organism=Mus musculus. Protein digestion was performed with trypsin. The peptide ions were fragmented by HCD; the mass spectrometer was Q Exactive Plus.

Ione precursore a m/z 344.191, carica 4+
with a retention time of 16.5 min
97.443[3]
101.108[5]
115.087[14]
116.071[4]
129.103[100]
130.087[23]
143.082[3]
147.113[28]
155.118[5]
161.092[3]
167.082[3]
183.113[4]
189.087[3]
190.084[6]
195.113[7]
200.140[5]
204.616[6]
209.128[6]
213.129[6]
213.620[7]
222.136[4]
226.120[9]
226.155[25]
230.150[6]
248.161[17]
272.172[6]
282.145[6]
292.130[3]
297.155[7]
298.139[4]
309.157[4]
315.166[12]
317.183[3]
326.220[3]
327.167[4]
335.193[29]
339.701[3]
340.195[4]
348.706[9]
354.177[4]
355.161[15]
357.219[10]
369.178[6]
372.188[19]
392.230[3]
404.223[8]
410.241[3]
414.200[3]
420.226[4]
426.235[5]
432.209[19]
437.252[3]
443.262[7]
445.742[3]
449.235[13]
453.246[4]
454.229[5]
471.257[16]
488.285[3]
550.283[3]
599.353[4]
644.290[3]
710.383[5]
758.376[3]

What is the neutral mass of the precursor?
(m/z − 1.00728) × 4 = 1372.735 Da.

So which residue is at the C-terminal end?
K (lysine).

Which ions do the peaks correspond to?
147.113 y1+, 248.161 y2+, 335.193 y3+, 449.235 y4+, 550.283 y5+, 200.140 b2+, 315.166 b3+, 372.188 b4+, 471.257 b5+, 599.353 b6+, 348.706 b7++, 129.103 y1-H2O+, 130.087 y1-NH3+, 230.150 y2-H2O+, 116.071 y2-NH3++, 317.183 y3-H2O+, 432.209 y4-NH3+, 758.376 y7-NH3+, 183.113 b2-NH3+, 297.155 b3-H2O+, 298.139 b3-NH3+, 354.177 b4-H2O+, 355.161 b4-NH3+, 453.246 b5-H2O+, 454.229 b5-NH3+, 339.701 b7-H2O++, 340.195 b7-NH3++, 404.223 b8-NH3++, 101.108 a1+, 443.262 a5+, 161.092 internal ST-CO, 189.087 internal ST, 226.120 internal PQ, 226.155 internal KP, 309.157 internal PQT-H2O, 327.167 internal PQT

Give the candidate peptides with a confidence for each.
KADGVKPQTNSTK
Confidence: secure, 99%

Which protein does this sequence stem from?
Calcium/calmodulin-dependent protein kinase type II subunit beta (Camk2b, P28652), residues 348 to 360.

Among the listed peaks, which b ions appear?
b2, b3, b4, b5, b6 and b7.

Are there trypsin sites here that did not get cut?
Missed after K1; count 1.